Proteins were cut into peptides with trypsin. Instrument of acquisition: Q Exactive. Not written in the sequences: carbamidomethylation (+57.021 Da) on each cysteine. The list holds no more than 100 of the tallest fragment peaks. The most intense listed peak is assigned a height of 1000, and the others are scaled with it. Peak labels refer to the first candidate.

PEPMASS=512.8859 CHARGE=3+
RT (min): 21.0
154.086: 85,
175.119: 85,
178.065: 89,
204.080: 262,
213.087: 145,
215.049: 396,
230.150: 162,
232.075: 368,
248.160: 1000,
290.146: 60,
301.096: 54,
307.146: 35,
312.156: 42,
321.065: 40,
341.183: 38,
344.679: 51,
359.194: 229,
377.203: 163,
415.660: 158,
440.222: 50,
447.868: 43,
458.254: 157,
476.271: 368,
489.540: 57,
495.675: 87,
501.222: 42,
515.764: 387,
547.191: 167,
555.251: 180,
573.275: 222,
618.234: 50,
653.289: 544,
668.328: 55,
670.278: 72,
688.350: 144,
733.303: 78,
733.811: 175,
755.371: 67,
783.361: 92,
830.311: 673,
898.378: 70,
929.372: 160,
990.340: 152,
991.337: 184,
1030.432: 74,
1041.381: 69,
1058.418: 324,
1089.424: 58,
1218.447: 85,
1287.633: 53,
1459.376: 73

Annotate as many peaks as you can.
248.160 y2+ +TK | 377.203 y3+ +E | 476.271 y4+ +V | 688.350 y6+ +PD | 344.679 y6++ | 458.254 y8++ +RA | 515.764 y9++ +D | 573.275 y10++ +D | 653.289 y11++ +C | 733.303 y12++ +C | 232.075 b2+ +AC | 230.150 y2-H2O+ | 359.194 y3-H2O+ | 204.080 a2+ | 213.087 internal-PD | 312.156 internal-PDV | 547.191 internal-CDDR

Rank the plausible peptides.
ACCDDRAPDVETK, very strong, 99%

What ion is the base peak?
You are looking at y2+ at m/z 248.160, which corresponds to the last 2 residues (TK), charge 1+.

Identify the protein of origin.
Fibulin-1 (FBLN1, B5X3N0), residues 134 to 146 (other genes whose proteins hold it: 1).

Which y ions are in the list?
y2, y3, y4, y6, y8, y9, y10, y11 and y12.

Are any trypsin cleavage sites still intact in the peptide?
The sequence shows 1: after R6.